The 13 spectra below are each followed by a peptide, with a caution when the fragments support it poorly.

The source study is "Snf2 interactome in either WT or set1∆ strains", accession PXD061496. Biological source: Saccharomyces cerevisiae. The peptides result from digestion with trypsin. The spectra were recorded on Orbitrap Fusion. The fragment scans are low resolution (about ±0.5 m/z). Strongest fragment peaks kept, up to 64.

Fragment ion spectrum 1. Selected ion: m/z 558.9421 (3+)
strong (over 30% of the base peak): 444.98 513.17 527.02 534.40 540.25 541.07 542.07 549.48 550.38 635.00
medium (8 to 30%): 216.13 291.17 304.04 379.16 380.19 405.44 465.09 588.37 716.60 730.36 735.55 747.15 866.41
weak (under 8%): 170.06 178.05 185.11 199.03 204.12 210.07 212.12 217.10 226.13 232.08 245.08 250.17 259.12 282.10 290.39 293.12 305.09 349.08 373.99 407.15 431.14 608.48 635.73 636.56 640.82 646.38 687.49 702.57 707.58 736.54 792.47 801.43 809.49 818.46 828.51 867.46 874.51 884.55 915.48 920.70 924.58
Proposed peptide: [Carbamidomethyl]-WYSKEDYETLKR (confidence 90%)
Modified residues: carbamidomethylation on the N-terminus | Elemental formula: C76H111N19O24 | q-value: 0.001 | Organism: Saccharomyces cerevisiae
What each peak is: a(1) 216.13, a(2) 379.16, y(6)++ 405.44, b(2) 407.15, y(8)++ 527.02, y(10)++ 635.00, y(5) 646.38, y(11)++ 716.60, y(6) 809.49, b(6) 866.41, b(6) isotope 867.46, y(7) 924.58

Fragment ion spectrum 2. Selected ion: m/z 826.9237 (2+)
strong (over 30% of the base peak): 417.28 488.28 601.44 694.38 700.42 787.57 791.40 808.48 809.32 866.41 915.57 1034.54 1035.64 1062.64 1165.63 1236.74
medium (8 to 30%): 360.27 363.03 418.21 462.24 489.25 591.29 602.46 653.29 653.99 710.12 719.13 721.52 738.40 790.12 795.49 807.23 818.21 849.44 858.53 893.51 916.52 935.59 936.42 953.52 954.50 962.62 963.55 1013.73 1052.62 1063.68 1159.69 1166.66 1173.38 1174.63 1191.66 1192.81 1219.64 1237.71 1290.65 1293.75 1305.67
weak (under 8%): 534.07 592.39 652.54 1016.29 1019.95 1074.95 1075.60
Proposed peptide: [Carbamidomethyl]-SAFVEFGASVIAGGQR (confidence 75%)
What each peak is: y(3) 360.27, y(4) 417.28, y(4) isotope 418.21, b(4) 462.24, y(5) 488.28, y(5) isotope 489.25, b(5) 591.29, b(5) isotope 592.39, y(6) 601.44, y(6) isotope 602.46, y(7) 700.42, b(6) 738.40, y(8) 787.57, b(7) 795.49, p-H2O++ 818.21, y(9) 858.53, b(8) 866.41, y(10) 915.57, y(10) isotope 916.52, b(9) 953.52, b(9) isotope 954.50, b(10)-H2O 1034.54, b(10)-H2O isotope 1035.64, b(10) 1052.62, y(11) 1062.64, y(11) isotope 1063.68, b(11) 1165.63, b(11) isotope 1166.66, y(12)-NH3 1174.63, y(12) 1191.66, y(12) isotope 1192.81, b(12) 1236.74, b(12) isotope 1237.71, y(13) 1290.65, b(13) 1293.75

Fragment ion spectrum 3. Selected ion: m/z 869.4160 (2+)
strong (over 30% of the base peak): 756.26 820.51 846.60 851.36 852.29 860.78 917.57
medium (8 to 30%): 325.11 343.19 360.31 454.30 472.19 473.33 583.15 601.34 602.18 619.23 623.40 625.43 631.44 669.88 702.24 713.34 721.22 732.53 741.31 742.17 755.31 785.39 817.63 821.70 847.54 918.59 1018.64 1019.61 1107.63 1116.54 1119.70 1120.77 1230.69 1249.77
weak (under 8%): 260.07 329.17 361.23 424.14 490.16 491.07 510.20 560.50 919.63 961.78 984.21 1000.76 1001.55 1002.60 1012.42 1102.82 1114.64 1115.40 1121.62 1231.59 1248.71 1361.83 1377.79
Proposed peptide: [Formyl]-SGSTEETTANTGTIGKR (confidence 60%); else S[Formyl]GSTEETTANTGTIGKR (confidence 10%); else SGS[Formyl]TEETTANTGTIGKR (confidence 10%)
The peaks do not settle the modification site.
Organism: Saccharomyces cerevisiae
What each peak is (best match): b(3) 260.07, b(4)-H2O 343.19, y(3) 360.31, b(4) 361.23, b(5)-H2O 472.19, b(5) 490.16, y(11)++ 560.50, b(6)-H2O 601.34, b(6) 619.23, y(6) 631.44, b(7)-H2O 702.24, y(7) 732.53, y(8) 846.60, y(8) isotope 847.54, p-H2O++ 860.78, y(9) 917.57, y(9) isotope 918.59, y(10)-H2O 1000.76, y(10) 1018.64, y(10) isotope 1019.61, b(11) 1107.63, y(11) 1119.70, y(11) isotope 1120.77, y(12)-H2O 1230.69, y(12)-H2O isotope 1231.59, y(12) 1248.71, y(13) 1377.79

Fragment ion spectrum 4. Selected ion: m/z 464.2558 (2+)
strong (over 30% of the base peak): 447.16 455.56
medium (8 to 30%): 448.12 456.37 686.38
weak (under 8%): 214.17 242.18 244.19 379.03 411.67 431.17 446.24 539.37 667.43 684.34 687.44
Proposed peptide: QIFTH[Carbamidomethyl]PK (confidence 60%)
What each peak is: a(2) 214.17, b(2) 242.18, y(2) 244.19, p-H2O++ 455.56, b(5) 684.34, y(5) 686.38, y(5) isotope 687.44

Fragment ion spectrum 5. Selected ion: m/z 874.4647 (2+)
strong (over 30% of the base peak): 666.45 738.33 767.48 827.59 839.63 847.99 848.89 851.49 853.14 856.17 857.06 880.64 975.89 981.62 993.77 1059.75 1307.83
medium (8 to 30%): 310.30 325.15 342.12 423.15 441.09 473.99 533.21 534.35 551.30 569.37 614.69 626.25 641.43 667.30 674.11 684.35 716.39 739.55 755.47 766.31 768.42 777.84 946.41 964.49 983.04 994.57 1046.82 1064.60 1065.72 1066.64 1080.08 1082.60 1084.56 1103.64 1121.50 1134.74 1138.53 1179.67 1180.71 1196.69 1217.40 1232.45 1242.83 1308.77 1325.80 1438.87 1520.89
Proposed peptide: NINVQDALLTN[Deamidated]QLYK (confidence 55%); else NINVQDALLTNQ[Deamidated]LYK (confidence 45%)
The peaks do not settle the modification site.
Organism: Saccharomyces cerevisiae
What each peak is (best match): y(2) 310.30, b(3)-NH3 325.15, b(3) 342.12, y(7)++ 441.09, y(4)-NH3 534.35, b(5)-H2O or y(4) 551.30, b(5) 569.37, y(5) 666.45, b(6) 684.35, b(7) 755.47, y(6) 767.48, y(6) isotope 768.42, b(8)-NH3 851.49, y(7) 880.64, b(9) 981.62, y(8) 993.77, y(9) or b(10)-H2O 1064.60, b(10)-NH3 1065.72, b(10)-NH3 isotope 1066.64, b(10) 1082.60, y(10) 1179.67, y(11) 1307.83, b(12) 1325.80, b(13) 1438.87, y(13) 1520.89

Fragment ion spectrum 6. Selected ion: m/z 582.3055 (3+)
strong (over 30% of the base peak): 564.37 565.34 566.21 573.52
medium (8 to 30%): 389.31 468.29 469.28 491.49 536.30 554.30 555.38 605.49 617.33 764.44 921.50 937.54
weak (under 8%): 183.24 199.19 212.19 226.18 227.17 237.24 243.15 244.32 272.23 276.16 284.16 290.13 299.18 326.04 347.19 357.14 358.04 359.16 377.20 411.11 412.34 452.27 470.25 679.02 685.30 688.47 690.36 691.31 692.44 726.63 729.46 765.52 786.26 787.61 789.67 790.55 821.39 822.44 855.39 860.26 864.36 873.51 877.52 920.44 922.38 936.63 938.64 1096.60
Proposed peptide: [Carbamidomethyl]-EHPTQAFLDLFTIR (confidence 20%); else EH[Carbamidomethyl]PTQAFLDLFTIR (confidence 10%); else E[Carbamidomethyl]HPTQAFLDLFTIR (confidence 5%)
The peaks do not settle the modification site.
What each peak is (best match): y(3) 389.31, b(8)++ 491.49, y(4) 536.30, b(10)++ 605.49, b(11)++ 679.02, b(12)++ 729.46, y(6) 764.44, y(6) isotope 765.52, y(7) 877.52, b(9) 1096.60

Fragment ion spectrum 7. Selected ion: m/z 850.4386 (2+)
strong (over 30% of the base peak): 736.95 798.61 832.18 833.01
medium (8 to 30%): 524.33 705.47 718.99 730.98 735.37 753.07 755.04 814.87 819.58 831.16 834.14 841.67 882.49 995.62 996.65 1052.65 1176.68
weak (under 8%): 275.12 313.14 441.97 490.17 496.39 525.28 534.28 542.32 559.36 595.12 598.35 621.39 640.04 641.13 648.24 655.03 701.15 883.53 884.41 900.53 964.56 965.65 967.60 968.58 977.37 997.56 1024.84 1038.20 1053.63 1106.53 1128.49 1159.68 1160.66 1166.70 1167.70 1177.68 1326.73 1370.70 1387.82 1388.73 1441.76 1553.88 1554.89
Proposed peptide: [Carbamidomethyl]-RVPNPNFLGNC[Carbamidomethyl]NIK (confidence 65%)
What each peak is: b(2) 313.14, a(4) 496.39, b(4) 524.33, b(4) isotope 525.28, y(4) 534.28, b(5) 621.39, y(6) 705.47, b(6) 735.37, p-H2O++ 841.67, b(7) 882.49, b(7) isotope 883.53, y(8) 965.65, a(8) 967.60, b(8) 995.62, b(8) isotope 996.65, b(9) 1052.65, b(9) isotope 1053.63, y(10)-NH3 1159.68, b(10) 1166.70, b(10) isotope 1167.70, y(10) 1176.68, y(10) isotope 1177.68, b(11) 1326.73, y(12)-NH3 1370.70, y(12) 1387.82, y(12) isotope 1388.73, b(13) 1553.88

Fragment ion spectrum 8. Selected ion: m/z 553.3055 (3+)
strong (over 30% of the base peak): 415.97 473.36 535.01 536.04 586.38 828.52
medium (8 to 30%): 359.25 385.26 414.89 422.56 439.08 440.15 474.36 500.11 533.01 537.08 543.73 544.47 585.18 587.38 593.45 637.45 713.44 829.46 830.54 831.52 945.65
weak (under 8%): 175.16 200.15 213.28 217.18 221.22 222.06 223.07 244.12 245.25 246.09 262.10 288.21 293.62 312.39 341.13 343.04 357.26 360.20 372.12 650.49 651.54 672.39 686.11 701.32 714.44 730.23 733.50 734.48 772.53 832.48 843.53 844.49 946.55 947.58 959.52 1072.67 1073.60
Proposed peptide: VVTNALDN[Deamidated]IDEKVVK (confidence 65%)
What each peak is: b(7)++ 357.26, y(6)++ 359.25, b(8)++ 414.89, y(7)++ 415.97, y(4) 473.36, y(4) isotope 474.36, b(11)++ 593.45, b(7) 713.44, b(7) isotope 714.44, b(8) 828.52, b(8) isotope 829.46, y(7) 830.54, y(7) isotope 831.52, y(8) 945.65, y(8) isotope 946.55

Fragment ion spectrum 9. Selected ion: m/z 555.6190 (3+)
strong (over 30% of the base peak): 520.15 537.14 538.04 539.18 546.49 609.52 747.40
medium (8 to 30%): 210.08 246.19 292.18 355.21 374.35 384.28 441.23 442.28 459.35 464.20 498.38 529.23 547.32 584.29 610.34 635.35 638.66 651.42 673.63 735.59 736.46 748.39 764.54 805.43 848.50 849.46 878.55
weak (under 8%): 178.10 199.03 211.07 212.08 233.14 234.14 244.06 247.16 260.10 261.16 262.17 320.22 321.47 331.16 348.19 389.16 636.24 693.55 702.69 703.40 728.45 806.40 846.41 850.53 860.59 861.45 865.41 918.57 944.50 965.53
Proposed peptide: D[Carbamidomethyl]FKPPYIYSHVNK (confidence 50%); else [Carbamidomethyl]-DFKPPYIYSHVNK (confidence 15%)
The peaks do not settle the modification site.
What each peak is (best match): y(2) 261.16, a(2) 292.18, b(2) 320.22, y(6)++ or y(9)+++ 374.35, y(12)+++ 498.38, y(5) 584.29, y(10)++ 609.52, y(11)++ 673.63, y(6) 747.40, y(6) isotope 748.39, b(6) 805.43, b(6) isotope 806.40, y(7) 860.59, b(7) 918.57

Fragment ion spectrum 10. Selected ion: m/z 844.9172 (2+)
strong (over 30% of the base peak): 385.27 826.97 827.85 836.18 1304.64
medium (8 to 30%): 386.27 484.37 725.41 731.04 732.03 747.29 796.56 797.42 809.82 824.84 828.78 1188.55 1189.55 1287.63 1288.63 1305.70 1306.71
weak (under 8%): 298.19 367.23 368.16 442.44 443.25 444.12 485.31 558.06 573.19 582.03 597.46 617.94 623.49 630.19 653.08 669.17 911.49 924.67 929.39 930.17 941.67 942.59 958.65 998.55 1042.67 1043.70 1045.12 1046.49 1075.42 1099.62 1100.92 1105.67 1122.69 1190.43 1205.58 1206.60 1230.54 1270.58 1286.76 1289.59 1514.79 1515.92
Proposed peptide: QAM[Oxidation]NETSE[Carbamidomethyl]QLVPIR (confidence 40%); else QAM[Oxidation]NE[Carbamidomethyl]TSEQLVPIR (confidence 30%)
The peaks do not settle the modification site.
What each peak is (best match): y(3)-H2O 367.23, y(3) 385.27, y(3) isotope 386.27, y(4) 484.37, y(4) isotope 485.31, b(5)-NH3 573.19, y(5) 597.46, y(6) 725.41, p-H2O++ 836.18, y(7) 911.49, b(9)-NH3 1075.42, y(9) 1099.62, b(10)-NH3 1188.55, b(10)-NH3 isotope 1189.55, b(10) 1205.58, b(10) isotope 1206.60, b(11)-H2O 1286.76, b(11)-NH3 1287.63, b(11)-NH3 isotope 1288.63, b(11) 1304.64, b(11) isotope 1305.70, b(13) 1514.79, b(13) isotope 1515.92

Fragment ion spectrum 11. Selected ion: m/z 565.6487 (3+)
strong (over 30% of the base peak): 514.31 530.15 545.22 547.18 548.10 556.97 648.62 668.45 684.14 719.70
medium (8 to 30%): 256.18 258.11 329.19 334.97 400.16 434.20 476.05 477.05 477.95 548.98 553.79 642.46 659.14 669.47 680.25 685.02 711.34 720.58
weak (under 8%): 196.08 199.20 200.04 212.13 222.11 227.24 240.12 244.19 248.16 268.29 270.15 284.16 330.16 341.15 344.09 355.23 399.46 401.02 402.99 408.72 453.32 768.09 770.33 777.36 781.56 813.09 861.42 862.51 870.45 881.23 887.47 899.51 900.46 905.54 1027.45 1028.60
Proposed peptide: [Formyl]-TQAAELQEKPLTPLK (confidence 75%); else T[Formyl]QAAELQEKPLTPLK (confidence 10%)
The peaks do not settle the modification site.
Organism: Saccharomyces cerevisiae
What each peak is (best match): b(2)-H2O 240.12, b(2) 258.11, b(3) 329.19, y(6)++ 334.97, b(4) 400.16, b(9)++ 514.31, b(10)-H2O++ 553.79, b(6) 642.46, y(11)++ 648.62, y(6) 668.45, y(6) isotope 669.47, y(12)++ 684.14, y(13)++ 719.70, b(7) 770.33, b(8) 899.51, b(8) isotope 900.46, b(9) 1027.45

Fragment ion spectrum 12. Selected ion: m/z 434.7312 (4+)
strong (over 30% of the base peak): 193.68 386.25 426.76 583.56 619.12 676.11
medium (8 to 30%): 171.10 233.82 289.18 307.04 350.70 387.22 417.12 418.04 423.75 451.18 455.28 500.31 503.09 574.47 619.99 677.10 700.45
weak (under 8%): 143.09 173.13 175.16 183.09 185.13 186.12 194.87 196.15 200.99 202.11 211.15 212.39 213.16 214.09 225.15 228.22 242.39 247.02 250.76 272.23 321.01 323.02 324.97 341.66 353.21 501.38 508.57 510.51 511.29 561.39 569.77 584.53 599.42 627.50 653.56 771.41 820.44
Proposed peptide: VIYHLH[Carbamidomethyl]PTFANPNR (confidence 50%); else VIYH[Carbamidomethyl]LHPTFANPNR (confidence 20%)
The peaks do not settle the modification site.
What each peak is (best match): y(1) 175.16, a(2) 185.13, y(3)++ 193.68, b(2) 213.16, y(4)++ 250.76, y(2)-NH3 272.23, y(2) 289.18, y(3) 386.25, y(3) isotope 387.22, b(11)+++ 451.18, y(4) 500.31, y(4) isotope 501.38, b(9)-H2O++ 574.47, b(9)++ 583.56, b(10)++ 619.12, b(11)++ 676.11, y(6)-H2O 700.45

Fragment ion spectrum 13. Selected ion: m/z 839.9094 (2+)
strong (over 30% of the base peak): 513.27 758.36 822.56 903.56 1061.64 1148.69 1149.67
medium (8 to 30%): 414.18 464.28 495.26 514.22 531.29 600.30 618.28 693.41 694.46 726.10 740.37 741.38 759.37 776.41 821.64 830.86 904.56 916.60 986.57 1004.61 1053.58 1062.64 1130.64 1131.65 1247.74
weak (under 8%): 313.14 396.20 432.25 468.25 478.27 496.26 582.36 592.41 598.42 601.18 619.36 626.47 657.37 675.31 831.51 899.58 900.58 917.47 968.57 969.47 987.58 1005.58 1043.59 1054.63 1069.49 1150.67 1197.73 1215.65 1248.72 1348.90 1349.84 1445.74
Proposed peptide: N[Deamidated]SQTVSGTPITQTESK (confidence 75%); else NSQ[Deamidated]TVSGTPITQTESK (confidence 25%)
The peaks do not settle the modification site.
Organism: Saccharomyces cerevisiae
What each peak is (best match): b(3)-H2O 313.14, b(4)-H2O 414.18, b(4) 432.25, y(4) 464.28, b(5)-H2O 513.27, b(5) 531.29, y(5) 592.41, b(6)-H2O 600.30, b(6) 618.28, b(6) isotope 619.36, b(7)-H2O 657.37, y(6) 693.41, y(6) isotope 694.46, b(8)-H2O 758.36, b(8) 776.41, p-H2O++ 830.86, y(8) 903.56, y(8) isotope 904.56, b(10)-H2O 968.57, b(10) 986.57, y(9) 1004.61, y(9) isotope 1005.58, y(10)-H2O 1043.59, y(10) 1061.64, y(10) isotope 1062.64, b(11)-H2O 1069.49, y(11)-H2O 1130.64, y(11) 1148.69, y(11) isotope 1149.67, b(12)-H2O 1197.73, b(12) 1215.65, y(12) 1247.74, y(12) isotope 1248.72, y(13) 1348.90, y(13) isotope 1349.84, b(14) 1445.74